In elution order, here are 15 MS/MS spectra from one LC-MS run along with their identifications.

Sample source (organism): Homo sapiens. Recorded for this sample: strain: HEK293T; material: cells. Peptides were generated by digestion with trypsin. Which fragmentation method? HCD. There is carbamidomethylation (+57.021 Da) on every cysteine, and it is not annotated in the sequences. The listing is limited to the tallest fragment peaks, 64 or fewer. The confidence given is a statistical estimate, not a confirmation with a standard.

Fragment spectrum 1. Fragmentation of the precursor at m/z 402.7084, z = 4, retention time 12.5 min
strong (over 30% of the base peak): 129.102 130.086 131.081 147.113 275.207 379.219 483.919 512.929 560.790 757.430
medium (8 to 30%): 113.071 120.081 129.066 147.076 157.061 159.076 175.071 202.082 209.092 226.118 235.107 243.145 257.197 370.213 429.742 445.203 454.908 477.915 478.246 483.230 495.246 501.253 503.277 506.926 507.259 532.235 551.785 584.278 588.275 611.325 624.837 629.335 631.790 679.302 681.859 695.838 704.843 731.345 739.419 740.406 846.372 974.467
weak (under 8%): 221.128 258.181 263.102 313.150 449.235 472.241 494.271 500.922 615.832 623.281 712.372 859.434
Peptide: ASSNKDFTPNRDKK 99%
Chemical formula: C67H110N22O24
Fragment assignments: 129.102 (y1-H2O); 275.207 (y2); 512.929 (y13³⁺); 757.430 (y6); 131.081 (a2); 379.219 (y6²⁺); 147.113 (y1); 560.790 (y9²⁺); 483.919 (y12³⁺); 130.086 (y1-NH3); 159.076 (b2); 624.837 (y10²⁺); 611.325 (int(PNRDK)); 120.081 (F immonium); 483.230 (int(PNRD)); 503.277 (y8²⁺); 147.076 (int(SS-CO)); 551.785 (y9-H2O²⁺); 429.742 (y7²⁺); 370.213 (y6-H2O²⁺); 175.071 (int(SS)); 681.859 (y11²⁺); 235.107 (int(DF-CO)); 454.908 (y11³⁺); 257.197 (y2-H2O); 739.419 (y6-H2O); 445.203 (b12³⁺); 157.061 (int(SS-H2O)); 202.082 (int(SN)); 740.406 (y6-NH3); 243.145 (int(NK)); 313.150 (int(TPN)); 263.102 (int(DF)); 615.832 (y10-H2O²⁺); 258.181 (y2-NH3); 494.271 (y8-H2O²⁺)

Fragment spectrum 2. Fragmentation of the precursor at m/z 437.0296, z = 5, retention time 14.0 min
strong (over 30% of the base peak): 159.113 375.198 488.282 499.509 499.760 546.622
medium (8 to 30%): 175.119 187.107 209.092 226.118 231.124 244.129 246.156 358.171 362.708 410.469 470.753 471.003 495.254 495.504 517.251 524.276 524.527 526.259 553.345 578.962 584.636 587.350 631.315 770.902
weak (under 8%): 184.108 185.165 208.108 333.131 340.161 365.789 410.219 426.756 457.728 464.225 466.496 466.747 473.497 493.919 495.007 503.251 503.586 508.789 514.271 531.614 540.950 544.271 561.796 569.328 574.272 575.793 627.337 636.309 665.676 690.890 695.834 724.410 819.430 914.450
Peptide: SVDKNPCKDREKHVLEAR 99%
Chemical formula: C90H153N31O30S
Fragment assignments: 159.113 (a2); 488.282 (y4); 546.622 (y13³⁺); 375.198 (y3); 246.156 (y2); 584.636 (y14³⁺); 587.350 (y5); 362.708 (y6²⁺); 187.107 (b2); 244.129 (int(DK)); 358.171 (y3-NH3); 770.902 (y12²⁺); 175.119 (y1); 526.259 (b5-H2O); 514.271 (y12³⁺); 819.430 (y13²⁺); 665.676 (y16³⁺); 690.890 (y11²⁺); 724.410 (y6); 627.337 (y15³⁺); 569.328 (y9²⁺); 544.271 (b5); 426.756 (y7²⁺)

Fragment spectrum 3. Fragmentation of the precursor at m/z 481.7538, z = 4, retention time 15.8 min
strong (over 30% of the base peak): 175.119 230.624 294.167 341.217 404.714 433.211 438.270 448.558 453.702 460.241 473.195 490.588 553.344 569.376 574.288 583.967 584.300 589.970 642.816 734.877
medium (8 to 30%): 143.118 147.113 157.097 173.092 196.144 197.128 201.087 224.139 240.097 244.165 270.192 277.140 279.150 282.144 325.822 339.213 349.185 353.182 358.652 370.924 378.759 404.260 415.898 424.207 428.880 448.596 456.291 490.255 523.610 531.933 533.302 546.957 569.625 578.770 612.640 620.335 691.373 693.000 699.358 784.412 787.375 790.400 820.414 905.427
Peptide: GVEAVAIHGGKDQEERTK 99%
Chemical formula: C80H134N26O29
Fragment assignments: 642.816 (y11²⁺); 734.877 (y13²⁺); 574.288 (y10²⁺); 589.970 (y16³⁺); 490.588 (y13³⁺+i); 157.097 (b2); 490.255 (y13³⁺); 699.358 (y12²⁺); 428.880 (y11³⁺); 546.957 (y15³⁺); 533.302 (y4); 147.113 (y1); 784.412 (y14²⁺); 404.260 (y3); 905.427 (y7); 790.400 (y6)

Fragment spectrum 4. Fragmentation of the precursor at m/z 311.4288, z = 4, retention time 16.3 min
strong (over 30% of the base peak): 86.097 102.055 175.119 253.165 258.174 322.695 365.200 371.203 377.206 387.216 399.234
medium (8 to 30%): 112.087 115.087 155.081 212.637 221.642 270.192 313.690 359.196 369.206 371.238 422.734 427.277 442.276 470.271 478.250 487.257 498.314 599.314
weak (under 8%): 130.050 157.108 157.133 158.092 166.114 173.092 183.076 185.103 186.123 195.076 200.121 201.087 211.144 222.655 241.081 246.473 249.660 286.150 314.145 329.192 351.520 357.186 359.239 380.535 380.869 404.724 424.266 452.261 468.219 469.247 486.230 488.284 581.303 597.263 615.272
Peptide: LREAEEALRR 99%
Chemical formula: C51H91N19O17
Fragment assignments: 86.097 (L/I immonium); 377.206 (y9³⁺); 322.695 (y5²⁺); 258.174 (y4²⁺); 387.216 (y6²⁺); 102.055 (E immonium); 253.165 (b2-NH3); 175.119 (y1); 399.234 (b3); 270.192 (b2); 313.690 (y5-H2O²⁺); 470.271 (b4); 112.087 (R-NH3 immonium); 478.250 (y8-H2O²⁺); 422.734 (y7²⁺); 427.277 (y3-NH3); 371.238 (a3); 498.314 (y4-NH3); 442.276 (a4); 487.257 (y8²⁺); 599.314 (b5); 486.230 (int(REAE)); 157.108 (y1-H2O); 200.121 (b3²⁺); 452.261 (b4-H2O); 173.092 (int(EA-CO)); 357.186 (int(REA)); 286.150 (int(RE)); 222.655 (y3²⁺); 183.076 (int(EA-H2O)); 201.087 (int(EA)); 249.660 (y4-NH3²⁺); 581.303 (b5-H2O); 158.092 (y1-NH3); 166.114 (y2²⁺)

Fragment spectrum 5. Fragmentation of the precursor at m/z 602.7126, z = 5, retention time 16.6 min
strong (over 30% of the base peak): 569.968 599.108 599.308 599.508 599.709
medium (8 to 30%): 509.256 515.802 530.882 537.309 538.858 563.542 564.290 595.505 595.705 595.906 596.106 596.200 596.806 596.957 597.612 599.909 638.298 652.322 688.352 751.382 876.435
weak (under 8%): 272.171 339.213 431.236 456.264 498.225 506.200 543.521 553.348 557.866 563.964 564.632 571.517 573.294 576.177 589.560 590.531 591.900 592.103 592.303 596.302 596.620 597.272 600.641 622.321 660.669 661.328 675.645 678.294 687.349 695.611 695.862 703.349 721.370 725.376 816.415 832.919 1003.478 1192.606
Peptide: ETGKKIGSTENISNTKEPSEKLESTSSK 90%
Chemical formula: C124H213N35O51
Fragment assignments: 599.308 (precursor-NH3⁵⁺); 599.508 (precursor-NH3⁵⁺+i); 599.108 (precursor-H2O⁵⁺); 599.709 (precursor-NH3⁵⁺+2i); 596.806 (y11²⁺); 638.298 (y6); 599.909 (precursor-NH3⁵⁺+3i); 751.382 (y7); 509.256 (y5); 652.322 (y12-H2O²⁺); 564.290 (b11-H2O²⁺); 876.435 (y16²⁺); 661.328 (y12²⁺); 721.370 (b14-H2O²⁺); 725.376 (y13²⁺); 573.294 (b11²⁺); 832.919 (y15²⁺); 431.236 (y8-H2O²⁺); 1192.606 (y11); 622.321 (y17³⁺); 703.349 (y19³⁺)

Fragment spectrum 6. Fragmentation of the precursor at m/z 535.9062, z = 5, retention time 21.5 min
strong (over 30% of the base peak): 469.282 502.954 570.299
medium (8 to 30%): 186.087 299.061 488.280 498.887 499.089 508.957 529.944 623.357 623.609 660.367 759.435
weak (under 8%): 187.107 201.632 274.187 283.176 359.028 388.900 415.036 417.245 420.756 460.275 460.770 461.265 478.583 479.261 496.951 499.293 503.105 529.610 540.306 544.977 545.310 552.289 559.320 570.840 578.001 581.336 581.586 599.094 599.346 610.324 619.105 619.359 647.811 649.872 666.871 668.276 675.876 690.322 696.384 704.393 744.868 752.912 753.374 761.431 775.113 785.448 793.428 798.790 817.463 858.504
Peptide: ANPAAARAPSAKGTISAPGKVVTAAAQAK 90%
Chemical formula: C115H199N37O36
Fragment assignments: 660.367 (y7); 488.280 (y5); 759.435 (y8); 499.089 (y27⁵⁺+i); 186.087 (b2); 498.887 (y27⁵⁺); 570.840 (y12²⁺); 559.320 (y6); 858.504 (y9); 649.872 (y14²⁺); 785.448 (y17²⁺); 417.245 (y4); 499.293 (y27⁵⁺+2i); 619.359 (y20³⁺)

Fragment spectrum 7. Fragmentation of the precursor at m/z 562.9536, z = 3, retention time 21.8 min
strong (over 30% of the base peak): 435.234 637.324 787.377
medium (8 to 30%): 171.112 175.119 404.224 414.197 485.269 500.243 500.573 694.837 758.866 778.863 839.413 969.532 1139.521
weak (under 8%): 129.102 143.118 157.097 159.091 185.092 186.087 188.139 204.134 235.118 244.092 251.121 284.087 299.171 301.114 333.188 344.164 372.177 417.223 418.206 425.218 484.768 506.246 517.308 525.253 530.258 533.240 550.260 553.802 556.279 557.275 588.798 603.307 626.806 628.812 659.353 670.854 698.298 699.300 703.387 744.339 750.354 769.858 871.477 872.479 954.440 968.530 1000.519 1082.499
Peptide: LGQDPYRLGHDPYR 99%
Chemical formula: C75H111N23O22
Fragment assignments: 637.324 (y10²⁺); 435.234 (y3); 787.377 (y13²⁺); 839.413 (y7-H2O); 694.837 (y11²⁺); 758.866 (y12²⁺); 175.119 (y1); 171.112 (b2); 414.197 (b4); 778.863 (y13-NH3²⁺); 244.092 (int(QD)); 301.114 (int(GQD)); 550.260 (y4); 750.354 (y12-NH3²⁺); 299.171 (b3); 143.118 (a2); 628.812 (y10-NH3²⁺); 557.275 (precursor-NH3³⁺); 525.253 (y13³⁺); 344.164 (y5²⁺); 626.806 (b11²⁺); 186.087 (int(GQ)); 1000.519 (b9); 417.223 (y3-H2O); 588.798 (y9²⁺); 506.246 (y12³⁺); 418.206 (y3-NH3); 744.339 (y6)

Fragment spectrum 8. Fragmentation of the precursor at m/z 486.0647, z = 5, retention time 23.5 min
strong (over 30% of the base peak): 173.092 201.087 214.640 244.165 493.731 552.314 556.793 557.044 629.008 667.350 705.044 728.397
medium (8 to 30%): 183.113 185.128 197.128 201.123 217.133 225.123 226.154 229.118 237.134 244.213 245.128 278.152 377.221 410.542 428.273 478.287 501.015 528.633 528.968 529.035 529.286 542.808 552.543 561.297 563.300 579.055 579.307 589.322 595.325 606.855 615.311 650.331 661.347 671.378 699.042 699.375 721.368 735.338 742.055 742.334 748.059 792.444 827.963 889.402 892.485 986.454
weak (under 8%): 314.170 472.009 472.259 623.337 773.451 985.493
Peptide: IAELDTEAKNEKESLVIDRPR 99%
Chemical formula: C103H176N30O37
Fragment assignments: 667.350 (y17³⁺); 705.044 (y18³⁺); 629.008 (y16³⁺); 552.314 (y14³⁺); 728.397 (y12²⁺); 214.640 (y3²⁺); 542.808 (y9²⁺); 827.963 (y14²⁺); 478.287 (y8²⁺); 595.325 (y15³⁺); 185.128 (b2); 792.444 (y13²⁺); 606.855 (y10²⁺); 428.273 (y3); 528.968 (y13³⁺+i); 671.378 (y11²⁺); 892.485 (y15²⁺); 748.059 (y19³⁺); 528.633 (y13³⁺); 314.170 (b3)

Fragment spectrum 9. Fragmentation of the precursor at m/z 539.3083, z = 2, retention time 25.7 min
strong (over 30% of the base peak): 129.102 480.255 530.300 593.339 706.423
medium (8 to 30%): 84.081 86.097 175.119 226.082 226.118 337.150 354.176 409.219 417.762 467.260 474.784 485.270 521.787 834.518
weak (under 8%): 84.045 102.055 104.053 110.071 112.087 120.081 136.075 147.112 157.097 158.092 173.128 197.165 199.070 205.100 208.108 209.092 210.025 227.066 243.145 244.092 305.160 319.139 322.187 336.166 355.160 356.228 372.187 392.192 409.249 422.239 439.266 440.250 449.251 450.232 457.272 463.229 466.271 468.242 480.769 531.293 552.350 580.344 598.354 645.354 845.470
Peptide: ENKILASFR 99%
Chemical formula: C48H80N14O14
Fragment assignments: 593.339 (y5); 706.423 (y6); 530.300 (precursor-H2O²⁺); 480.255 (y4); 467.260 (b4-H2O); 409.219 (y3); 84.081 (K-NH3 immonium); 417.762 (y7²⁺); 86.097 (L/I immonium); 485.270 (b4); 175.119 (y1); 354.176 (b3-H2O); 834.518 (y7); 226.082 (b2-H2O); 474.784 (y8²⁺); 102.055 (a1); 244.092 (b2); 243.145 (int(NK)); 372.187 (b3); 580.344 (b5-H2O); 84.045 (E-H2O immonium); 355.160 (b3-NH3); 120.081 (F immonium); 322.187 (y2); 598.354 (b5); 468.242 (b4-NH3); 392.192 (y3-NH3); 409.249 (y7-NH3²⁺); 356.228 (int(NKI)); 463.229 (y4-NH3); 112.087 (R-NH3 immonium); 466.271 (y8-NH3²⁺); 457.272 (a4); 305.160 (y2-NH3); 158.092 (y1-NH3); 227.066 (b2-NH3)

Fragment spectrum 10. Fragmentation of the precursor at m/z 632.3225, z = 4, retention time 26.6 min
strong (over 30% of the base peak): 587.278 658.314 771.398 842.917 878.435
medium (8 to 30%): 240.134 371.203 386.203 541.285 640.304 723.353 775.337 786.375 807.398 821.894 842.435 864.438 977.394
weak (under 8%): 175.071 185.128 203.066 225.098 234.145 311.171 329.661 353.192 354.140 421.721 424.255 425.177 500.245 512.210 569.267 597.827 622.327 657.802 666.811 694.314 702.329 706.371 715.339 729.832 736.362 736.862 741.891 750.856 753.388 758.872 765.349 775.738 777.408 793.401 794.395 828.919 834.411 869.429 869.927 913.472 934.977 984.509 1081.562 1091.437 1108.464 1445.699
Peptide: SDGPFRDSDNKILPAAALASEHSK 99%
Chemical formula: C108H172N32O38
Fragment assignments: 658.314 (y6); 587.278 (y5); 878.435 (b17²⁺); 771.398 (y7); 842.917 (b16²⁺); 807.398 (b15²⁺); 842.435 (y8); 977.394 (b9); 371.203 (y3); 723.353 (b13²⁺); 386.203 (y7²⁺); 640.304 (y6-H2O); 541.285 (y11²⁺); 240.134 (int(PAA)); 775.337 (b7); 913.472 (y9); 203.066 (b2); 1091.437 (b10); 1081.562 (y11); 329.661 (y6²⁺); 666.811 (b12²⁺); 500.245 (y4); 311.171 (int(PAAA)); 234.145 (y2); 185.128 (int(AL)); 421.721 (y8²⁺); 869.927 (b17-NH3²⁺); 569.267 (y5-H2O); 425.177 (int(ASEH)); 354.140 (int(SEH)); 834.411 (b16-NH3²⁺); 175.071 (a2); 1445.699 (b13); 353.192 (y3-H2O); 934.977 (b18²⁺); 597.827 (y12²⁺); 869.429 (b17-H2O²⁺); 984.509 (y10); 424.255 (int(PAAAL)); 753.388 (y7-H2O); 657.802 (b12-H2O²⁺); 225.098 (int(HS))

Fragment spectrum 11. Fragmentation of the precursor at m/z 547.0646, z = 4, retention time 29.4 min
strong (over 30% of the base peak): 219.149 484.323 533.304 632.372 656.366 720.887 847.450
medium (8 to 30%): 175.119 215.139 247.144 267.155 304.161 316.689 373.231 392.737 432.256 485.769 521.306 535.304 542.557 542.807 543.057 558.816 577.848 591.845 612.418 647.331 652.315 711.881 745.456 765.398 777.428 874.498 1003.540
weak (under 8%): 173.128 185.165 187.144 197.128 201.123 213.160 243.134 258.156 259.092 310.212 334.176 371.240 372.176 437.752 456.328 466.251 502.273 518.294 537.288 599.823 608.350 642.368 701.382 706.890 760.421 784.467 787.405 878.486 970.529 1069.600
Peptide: TRLIKGDGEVLEEIVTKER 99%
Chemical formula: C94H165N27O32
Fragment assignments: 533.304 (y4); 632.372 (y5); 720.887 (b13²⁺); 484.323 (b4); 656.366 (b12²⁺); 535.304 (b10²⁺); 432.256 (y3); 745.456 (y6); 591.845 (b11²⁺); 175.119 (y1); 316.689 (y5²⁺); 542.807 (precursor-NH3⁴⁺); 373.231 (y6²⁺); 392.737 (b7²⁺); 874.498 (y7); 777.428 (b14²⁺); 558.816 (y9²⁺); 215.139 (int(LE-CO)); 485.769 (b9²⁺); 267.155 (y4²⁺); 612.418 (b5); 1003.540 (y8); 304.161 (y2); 543.057 (precursor-NH3⁴⁺+i); 711.881 (b13-H2O²⁺); 542.557 (precursor-H2O⁴⁺); 608.350 (y10²⁺); 456.328 (a4); 243.134 (int(LE)); 701.382 (y12²⁺); 185.165 (int(VL-CO)); 787.405 (y14²⁺); 437.752 (y7²⁺); 1069.600 (b10); 201.123 (int(VT)); 258.156 (b2); 371.240 (b3); 502.273 (y8²⁺); 970.529 (b9); 259.092 (int(EE)); 372.176 (int(LEE)); 213.160 (int(VL)); 173.128 (int(VT-CO)); 784.467 (b7)

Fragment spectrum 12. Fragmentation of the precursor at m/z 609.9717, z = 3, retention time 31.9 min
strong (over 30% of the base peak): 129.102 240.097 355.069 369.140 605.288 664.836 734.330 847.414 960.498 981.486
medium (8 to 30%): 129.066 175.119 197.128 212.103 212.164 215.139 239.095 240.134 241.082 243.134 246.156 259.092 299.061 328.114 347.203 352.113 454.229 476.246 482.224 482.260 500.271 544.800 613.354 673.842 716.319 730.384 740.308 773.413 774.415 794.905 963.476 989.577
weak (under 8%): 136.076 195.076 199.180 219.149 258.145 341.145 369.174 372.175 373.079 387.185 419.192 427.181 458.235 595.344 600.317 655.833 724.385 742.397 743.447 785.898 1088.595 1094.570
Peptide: (pyro)-QQEIEEKLIEEETAR 99%
Chemical formula: C77H126N20O31
Fragment assignments: 734.330 (y6); 369.140 (b3); 240.097 (b2); 847.414 (y7); 605.288 (y5); 664.836 (y11-H2O²⁺); 981.486 (b8); 960.498 (y8); 476.246 (y4); 673.842 (y11²⁺); 347.203 (y3); 482.224 (b4); 730.384 (y12²⁺); 175.119 (y1); 544.800 (y9²⁺); 352.113 (b3-NH3); 241.082 (int(EE-H2O)); 716.319 (y6-H2O); 212.103 (a2); 454.229 (a4); 500.271 (int(IEEK)); 963.476 (b8-H2O); 215.139 (int(EI-CO)); 246.156 (y2); 240.134 (int(EK-H2O)); 794.905 (y13²⁺); 259.092 (int(EE)); 243.134 (int(EI)); 740.308 (b6); 369.174 (int(EEK-H2O)); 372.175 (int(EIE)); 341.145 (a3); 600.317 (y10-H2O²⁺); 785.898 (y13-H2O²⁺); 387.185 (int(EEK)); 1088.595 (y9); 258.145 (int(EK)); 458.235 (y4-H2O); 1094.570 (b9)

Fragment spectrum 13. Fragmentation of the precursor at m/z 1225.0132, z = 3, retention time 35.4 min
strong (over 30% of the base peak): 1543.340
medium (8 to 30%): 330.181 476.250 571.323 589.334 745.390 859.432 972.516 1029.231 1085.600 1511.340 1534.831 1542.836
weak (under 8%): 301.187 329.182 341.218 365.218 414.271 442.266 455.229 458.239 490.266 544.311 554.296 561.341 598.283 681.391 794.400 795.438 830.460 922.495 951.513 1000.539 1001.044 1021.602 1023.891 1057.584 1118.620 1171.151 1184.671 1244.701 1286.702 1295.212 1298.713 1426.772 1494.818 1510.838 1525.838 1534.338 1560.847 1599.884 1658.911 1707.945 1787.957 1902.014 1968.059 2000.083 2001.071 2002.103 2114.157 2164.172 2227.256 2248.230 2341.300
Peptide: FTVQIPPSQSTPVKPVPATTAVQNVLINPSM(ox)IGPK 90%
Chemical formula: C166H274N42O49S
Fragment assignments: 859.432 (y8); 476.250 (b4); 1542.836 (y30²⁺); 589.334 (b5); 1085.600 (y10); 745.390 (y7); 972.516 (y9); 571.323 (b5-H2O); 1534.831 (y30-NH3²⁺+i); 330.181 (b3-H2O); 1298.713 (y12); 1426.772 (y13); 561.341 (a5); 329.182 (int(TVQ)); 1534.338 (y30-NH3²⁺); 301.187 (y3); 365.218 (int(PVPA)); 1184.671 (y11); 795.438 (b15-H2O²⁺); 598.283 (int(PPSQST)); 681.391 (y7-CH4SO); 1021.602 (y10-CH4SO); 1525.838 (y14); 414.271 (y4); 442.266 (int(TVQI)); 1510.838 (y30-CH4SO²⁺); 341.218 (int(VQI)); 458.239 (b4-H2O)

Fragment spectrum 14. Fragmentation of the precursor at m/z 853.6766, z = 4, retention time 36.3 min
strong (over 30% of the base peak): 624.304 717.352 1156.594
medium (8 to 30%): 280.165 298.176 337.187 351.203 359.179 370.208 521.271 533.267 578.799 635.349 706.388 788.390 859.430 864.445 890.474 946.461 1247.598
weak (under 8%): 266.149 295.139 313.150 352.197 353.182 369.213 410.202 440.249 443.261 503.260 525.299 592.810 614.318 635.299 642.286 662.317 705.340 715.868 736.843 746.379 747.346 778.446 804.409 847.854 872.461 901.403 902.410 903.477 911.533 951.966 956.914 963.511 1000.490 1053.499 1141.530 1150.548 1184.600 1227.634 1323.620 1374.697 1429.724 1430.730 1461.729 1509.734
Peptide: QLQPPAAPSPQSYGSPASWSFAPLSAAPSPSSSR 90%
Chemical formula: C152H227N41O49
Fragment assignments: 717.352 (y7); 1156.594 (y12); 706.388 (b7); 788.390 (y8); 946.461 (y10); 370.208 (b3); 859.430 (y9); 521.271 (y11-H2O²⁺); 890.474 (b9); 533.267 (y5); 578.799 (y12²⁺); 635.349 (b6); 359.179 (y7²⁺); 298.176 (int(PLS)); 280.165 (int(PLS-H2O)); 337.187 (int(PPAA)); 1374.697 (y14); 872.461 (b9-H2O); 352.197 (b3-H2O); 1227.634 (y13); 1461.729 (y15); 951.966 (y19²⁺); 266.149 (int(PPA)); 410.202 (int(PSPQ)); 440.249 (int(PLSAA)); 1509.734 (b15); 353.182 (b3-NH3); 295.139 (int(SPQ-H2O)); 369.213 (int(APLS)); 313.150 (int(SPQ)); 614.318 (y13²⁺); 1184.600 (b12-H2O)

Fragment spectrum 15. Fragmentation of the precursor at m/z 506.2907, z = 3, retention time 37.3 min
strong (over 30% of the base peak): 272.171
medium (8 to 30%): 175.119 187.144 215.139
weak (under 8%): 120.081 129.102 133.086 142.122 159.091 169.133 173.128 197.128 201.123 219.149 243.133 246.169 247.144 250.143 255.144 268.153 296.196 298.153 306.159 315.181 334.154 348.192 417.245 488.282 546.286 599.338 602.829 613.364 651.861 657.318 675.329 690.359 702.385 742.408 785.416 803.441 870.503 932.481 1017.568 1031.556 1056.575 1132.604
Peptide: ITVFWKELIDPR 99%
Chemical formula: C73H113N17O18
Fragment assignments: 272.171 (y2); 187.144 (a2); 175.119 (y1); 215.139 (b2); 197.128 (b2-H2O); 120.081 (F immonium); 159.091 (W immonium); 870.503 (y7); 742.408 (y6); 173.128 (int(TV-CO)); 296.196 (b3-H2O); 348.192 (int(TVF)); 201.123 (int(TV)); 613.364 (y5); 255.144 (y2-NH3); 315.181 (int(WK)); 219.149 (int(VF-CO)); 306.159 (int(FW-CO)); 1056.575 (y8); 651.861 (y10²⁺); 702.385 (y11²⁺); 247.144 (int(VF)); 334.154 (int(FW)); 1017.568 (b8); 243.133 (int(EL))